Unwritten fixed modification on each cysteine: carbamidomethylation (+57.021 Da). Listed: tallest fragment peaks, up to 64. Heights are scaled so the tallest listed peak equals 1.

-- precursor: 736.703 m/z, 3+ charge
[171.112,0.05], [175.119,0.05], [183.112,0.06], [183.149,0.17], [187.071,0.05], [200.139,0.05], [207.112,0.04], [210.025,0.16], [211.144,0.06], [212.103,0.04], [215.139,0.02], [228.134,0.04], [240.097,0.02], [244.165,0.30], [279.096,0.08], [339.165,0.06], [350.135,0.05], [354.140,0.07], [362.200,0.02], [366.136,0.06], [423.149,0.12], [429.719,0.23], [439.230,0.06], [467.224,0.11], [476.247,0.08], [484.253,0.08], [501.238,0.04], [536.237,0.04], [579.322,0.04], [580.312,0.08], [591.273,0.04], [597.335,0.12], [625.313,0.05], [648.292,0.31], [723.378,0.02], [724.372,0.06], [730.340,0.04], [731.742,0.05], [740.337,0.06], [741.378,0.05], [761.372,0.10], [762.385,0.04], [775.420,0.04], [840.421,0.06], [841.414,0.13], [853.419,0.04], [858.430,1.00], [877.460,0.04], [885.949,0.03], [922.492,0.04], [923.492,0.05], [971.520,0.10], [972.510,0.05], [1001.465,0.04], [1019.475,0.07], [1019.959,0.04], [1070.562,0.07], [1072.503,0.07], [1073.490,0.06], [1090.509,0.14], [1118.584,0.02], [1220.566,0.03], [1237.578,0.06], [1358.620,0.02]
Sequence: QQNLLGSYDAFLPIGDNNTK 0.99
Mods: none; Share of listed intensity explained: 71%; Cleavages seen: 12 of 19; Protein: PhoP/Q and low Mg2+ inducible outer membrane protein H1 (oprH, G3XD11); Location: 94-113; Precursor neutral mass: 2207.087 Da; Stretches of unproven order: Q1-L4, G6-S7, Y8-D9, N18-K20
Fragment annotation: 858.43 y8 | 648.29 y6 | 429.72 y8++ | 183.15 internal-LP-CO | 1090.51 b10 | 841.41 y8-NH3 | 597.34 b5 | 423.15 internal-GSYD | 467.22 b4-NH3 | 971.52 y9 | 761.37 y7 | 279.10 internal-YD | 476.25 y4 | 580.31 b5-NH3 | 484.25 b4 | 1019.48 b9 | 1072.50 b10-H2O | 354.14 b3-NH3 | 1237.58 b11 | 840.42 y8-H2O | 724.37 b7-NH3 | 1073.49 b10-NH3 | 211.14 internal-LP | 200.14 internal-NL-CO | 741.38 b7 | 187.07 internal-DA | 171.11 internal-LG | 350.14 internal-YDA | 228.13 internal-NL | 579.32 b5-H2O | 1001.47 b9-H2O | 591.27 y5 | 1220.57 b11-NH3 | 1118.58 y10 | 240.10 b2-NH3 | 723.38 b7-H2O | 362.20 y3

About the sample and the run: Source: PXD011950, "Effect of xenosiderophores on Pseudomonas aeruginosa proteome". Sample organism: Pseudomonas aeruginosa PAO1. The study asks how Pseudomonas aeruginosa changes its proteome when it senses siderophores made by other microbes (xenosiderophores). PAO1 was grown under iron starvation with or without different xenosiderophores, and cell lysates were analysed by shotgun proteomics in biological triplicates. Recorded for this sample: strain: PAO1; material: cell lysate; medium: iron-starvation medium. The protein sample was treated with trypsin for digestion. These spectra were measured on Q Exactive.